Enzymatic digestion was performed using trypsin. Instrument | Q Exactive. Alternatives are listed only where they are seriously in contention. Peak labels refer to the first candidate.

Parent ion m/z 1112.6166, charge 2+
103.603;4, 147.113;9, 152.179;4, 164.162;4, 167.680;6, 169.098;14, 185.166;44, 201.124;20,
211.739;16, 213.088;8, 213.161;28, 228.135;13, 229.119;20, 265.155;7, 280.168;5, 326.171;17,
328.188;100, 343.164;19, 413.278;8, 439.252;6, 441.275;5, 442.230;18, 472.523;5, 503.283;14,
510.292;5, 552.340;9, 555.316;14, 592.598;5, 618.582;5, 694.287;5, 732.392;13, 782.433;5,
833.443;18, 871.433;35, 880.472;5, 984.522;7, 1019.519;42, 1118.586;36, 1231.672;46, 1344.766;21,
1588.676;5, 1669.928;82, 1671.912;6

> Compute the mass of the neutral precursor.
That works out to 2223.219 Da: (m/z − 1.00728) × 2.

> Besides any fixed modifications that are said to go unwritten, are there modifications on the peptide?
No, nothing to report.

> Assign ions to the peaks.
147.113	y1
503.283	y5
732.392	y7
833.443	y8
1019.519	y9
1118.586	y10
1231.672	y11
1344.766	y12
1669.928	y15
213.161	b2
328.188	b3
441.275	b4
555.316	b5
880.472	b8
185.166	a2
413.278	a4
201.124	int ID-CO
213.088	int PD
228.135	int LN
229.119	int ID
326.171	int PDL
343.164	int DLN
552.340	int PDLII

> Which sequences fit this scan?
VIDLNPDLIIVWTTQGADIK, 0.99

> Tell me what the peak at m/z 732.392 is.
You are looking at y7 at m/z 732.392, which corresponds to the last 7 residues (TQGADIK), charge 1+.